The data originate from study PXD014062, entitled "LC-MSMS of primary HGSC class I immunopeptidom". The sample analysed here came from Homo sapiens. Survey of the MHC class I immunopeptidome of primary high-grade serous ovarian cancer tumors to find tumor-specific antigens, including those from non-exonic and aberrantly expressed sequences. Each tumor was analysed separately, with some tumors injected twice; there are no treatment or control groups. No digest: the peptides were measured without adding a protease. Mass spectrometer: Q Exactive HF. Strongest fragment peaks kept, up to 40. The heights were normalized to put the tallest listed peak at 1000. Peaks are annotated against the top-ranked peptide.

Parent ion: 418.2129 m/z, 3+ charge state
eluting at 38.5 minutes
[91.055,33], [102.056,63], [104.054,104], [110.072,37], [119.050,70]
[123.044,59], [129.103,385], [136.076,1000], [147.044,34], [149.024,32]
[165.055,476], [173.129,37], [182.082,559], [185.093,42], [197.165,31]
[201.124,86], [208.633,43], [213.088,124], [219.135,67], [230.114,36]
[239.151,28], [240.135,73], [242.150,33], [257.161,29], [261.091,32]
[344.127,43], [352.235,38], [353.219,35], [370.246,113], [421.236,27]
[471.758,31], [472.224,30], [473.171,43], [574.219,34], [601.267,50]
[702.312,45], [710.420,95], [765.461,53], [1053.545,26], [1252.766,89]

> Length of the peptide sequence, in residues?
10 amino acid residues.

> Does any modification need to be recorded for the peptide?
Modifications to report: none.

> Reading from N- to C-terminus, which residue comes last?
It is tyrosine (Y).

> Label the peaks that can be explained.
182.082 [y1], 257.161 [b2], 370.246 [b3], 710.420 [b6], 421.236 [b7++], 239.151 [b2-H2O], 240.135 [b2-NH3], 352.235 [b3-H2O], 353.219 [b3-NH3], 1053.545 [b9-H2O], 185.093 [int(PD-CO)], 213.088 [int(PD)], 242.150 [int(QI)], 261.091 [int(ME)], 344.127 [int(PDM)], 472.224 [int(KPDM)], 473.171 [int(PDME)], 574.219 [int(PDMET)], 102.056 [immonium E], 104.054 [immonium M], 136.076 [immonium Y]

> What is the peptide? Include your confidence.
KQIKPDMETY
Match confidence: 99%

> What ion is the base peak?
m/z 136.076, ion immonium Y, the immonium ion of tyrosine.

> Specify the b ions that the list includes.
b2, b3, b6 and b7.

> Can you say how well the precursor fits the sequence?
Error in ppm: 0.0 (calculated m/z 418.2129).